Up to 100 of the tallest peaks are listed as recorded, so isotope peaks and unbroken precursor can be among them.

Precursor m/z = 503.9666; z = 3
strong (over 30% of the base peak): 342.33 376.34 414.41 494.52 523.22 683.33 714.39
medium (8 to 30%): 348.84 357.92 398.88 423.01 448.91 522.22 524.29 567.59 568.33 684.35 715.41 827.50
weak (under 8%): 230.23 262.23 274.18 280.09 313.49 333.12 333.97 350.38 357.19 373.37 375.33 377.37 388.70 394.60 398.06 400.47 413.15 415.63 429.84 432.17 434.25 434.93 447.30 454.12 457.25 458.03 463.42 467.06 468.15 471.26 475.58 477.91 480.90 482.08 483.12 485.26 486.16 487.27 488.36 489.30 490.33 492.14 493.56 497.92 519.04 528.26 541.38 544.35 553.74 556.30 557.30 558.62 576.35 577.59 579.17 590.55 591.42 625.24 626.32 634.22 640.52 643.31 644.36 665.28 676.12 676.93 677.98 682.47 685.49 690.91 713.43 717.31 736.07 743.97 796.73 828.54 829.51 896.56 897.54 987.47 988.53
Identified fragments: y2^2 262.23, y3^2 342.33, b6-18^2 348.84, b6^2 357.92, y1 376.34, y1 M+1 377.37, y4^2 398.88, b7^2 414.41, y5^2 434.25, b3 457.25, y6^2 477.91, b8-18^2 485.26, b8^2 494.52, y2 523.22, y2 M+1 524.29, b4 556.30, b4 M+1 557.30, b9^2 567.59, b5 643.31, b5 M+1 644.36, y3 683.33, y3 M+1 684.35, b6 714.39, b6 M+1 715.41, b7 827.50, b7 M+1 828.54, b8 987.47, b8 M+1 988.53
Call: [+229.1629]-GLGVSALC[+57.0215]FK[+229.1629]
Confidence in the match: almost certain
PTMs: a TMT 6/10/11-plex tag on the N-terminus, carbamidomethylation on C8 and a TMT 6/10/11-plex tag on K10; Formula: C63[13C]8H118N14[15N]2O17S; Explained intensity: 76%; Bonds covered: 7 of 9; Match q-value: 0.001; From protein: tRNA (34-2'-O)-methyltransferase regulator WDR6 (WDR6, Q9NNW5)

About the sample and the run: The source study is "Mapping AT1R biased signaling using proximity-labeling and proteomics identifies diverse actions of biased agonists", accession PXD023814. The biological material was derived from Homo sapiens. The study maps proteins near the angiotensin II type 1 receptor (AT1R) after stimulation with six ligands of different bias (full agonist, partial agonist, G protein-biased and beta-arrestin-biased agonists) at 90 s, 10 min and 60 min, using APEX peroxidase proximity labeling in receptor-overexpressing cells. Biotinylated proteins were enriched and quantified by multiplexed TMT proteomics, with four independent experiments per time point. Experimental condition: material: cells (streptavidin-enriched proximity-labeled proteins); genotype: doxycycline-inducible AT1R-APEX overexpression; extract: biotin-streptavidin enrichment; method: TMT multiplexed labeling, Orbitrap. enzyme=trypsin. Fragmented by CID. MS2 resolution: low (0.5 m/z tolerance).